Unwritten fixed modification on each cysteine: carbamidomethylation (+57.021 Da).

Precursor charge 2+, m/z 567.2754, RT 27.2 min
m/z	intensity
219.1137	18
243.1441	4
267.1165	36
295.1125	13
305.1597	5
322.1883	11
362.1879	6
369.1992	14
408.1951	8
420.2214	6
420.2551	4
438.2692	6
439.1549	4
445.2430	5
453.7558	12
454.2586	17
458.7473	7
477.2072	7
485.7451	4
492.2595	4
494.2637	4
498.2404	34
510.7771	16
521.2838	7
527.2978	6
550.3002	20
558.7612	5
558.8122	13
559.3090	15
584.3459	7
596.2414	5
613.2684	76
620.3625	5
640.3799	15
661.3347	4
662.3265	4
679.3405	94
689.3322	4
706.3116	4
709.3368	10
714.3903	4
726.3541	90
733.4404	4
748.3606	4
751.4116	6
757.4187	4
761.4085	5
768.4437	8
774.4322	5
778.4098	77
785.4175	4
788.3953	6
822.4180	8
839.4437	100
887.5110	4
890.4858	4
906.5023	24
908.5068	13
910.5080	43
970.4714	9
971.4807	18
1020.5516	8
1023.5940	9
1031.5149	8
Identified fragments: 267.1165: a2 | 295.1125: b2 | 369.1992: y3 | 408.1951: b3 | 420.2214: y7(2+) | 439.1549: int DEGH | 485.7451: y8(2+) | 498.2404: y4 | 521.2838: b4 | 558.7612: p-NH3(2+) | 596.2414: y5-NH3 | 613.2684: y5 | 709.3368: y6-NH3 | 726.3541: y6 | 822.4180: y7-NH3 | 839.4437: y7 | 970.4714: y8
Call: YMIIDEGHR 99%
Matched intensity: 43% | Bond coverage: 6 of 8 | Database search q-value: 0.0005

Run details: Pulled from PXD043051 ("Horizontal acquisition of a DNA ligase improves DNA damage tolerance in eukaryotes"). The sample was sourced from Adineta vaga. Digestion was done with trypsin. Spectra from timsTOF Pro.